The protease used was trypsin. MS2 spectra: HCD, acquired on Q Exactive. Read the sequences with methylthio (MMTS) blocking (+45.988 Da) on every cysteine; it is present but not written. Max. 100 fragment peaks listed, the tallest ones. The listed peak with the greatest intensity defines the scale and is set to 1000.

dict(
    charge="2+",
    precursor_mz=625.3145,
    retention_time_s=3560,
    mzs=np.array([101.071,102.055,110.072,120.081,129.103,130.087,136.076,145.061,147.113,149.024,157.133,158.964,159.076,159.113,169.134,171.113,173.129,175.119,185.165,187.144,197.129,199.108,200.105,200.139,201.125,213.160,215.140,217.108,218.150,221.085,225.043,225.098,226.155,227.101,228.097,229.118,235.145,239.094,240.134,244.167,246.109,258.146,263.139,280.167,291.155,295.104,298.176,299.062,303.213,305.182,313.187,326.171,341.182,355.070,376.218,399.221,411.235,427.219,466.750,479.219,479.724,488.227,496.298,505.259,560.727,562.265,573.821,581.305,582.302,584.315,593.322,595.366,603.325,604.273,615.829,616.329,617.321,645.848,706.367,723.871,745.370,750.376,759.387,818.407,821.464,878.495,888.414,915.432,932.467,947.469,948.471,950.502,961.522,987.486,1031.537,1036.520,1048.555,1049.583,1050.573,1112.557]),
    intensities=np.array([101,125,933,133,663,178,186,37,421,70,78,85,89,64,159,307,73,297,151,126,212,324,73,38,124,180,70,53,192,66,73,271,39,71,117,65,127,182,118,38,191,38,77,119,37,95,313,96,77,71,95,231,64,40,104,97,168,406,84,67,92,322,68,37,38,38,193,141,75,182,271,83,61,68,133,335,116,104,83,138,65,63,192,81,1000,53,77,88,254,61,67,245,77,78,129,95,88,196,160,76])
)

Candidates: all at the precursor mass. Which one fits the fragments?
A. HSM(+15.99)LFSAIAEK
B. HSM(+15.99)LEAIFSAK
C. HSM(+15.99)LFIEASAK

Chosen: C (HSM(+15.99)LFIEASAK). b and y ions matched: 4 for A, 6 for B and 9 for C.

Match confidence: 0.99
Ion assignments: {"147.113": "y1", "218.150": "y2", "305.182": "y3", "376.218": "y4", "505.259": "y5", "878.495": "y8", "1112.557": "y10", "225.098": "b2", "745.370": "b6", "129.103": "y1-H2O", "130.087": "y1-NH3", "200.139": "y2-H2O", "201.125": "y2-NH3", "488.227": "y5-NH3", "102.055": "imm(E)", "110.072": "imm(H)", "120.081": "imm(F)"}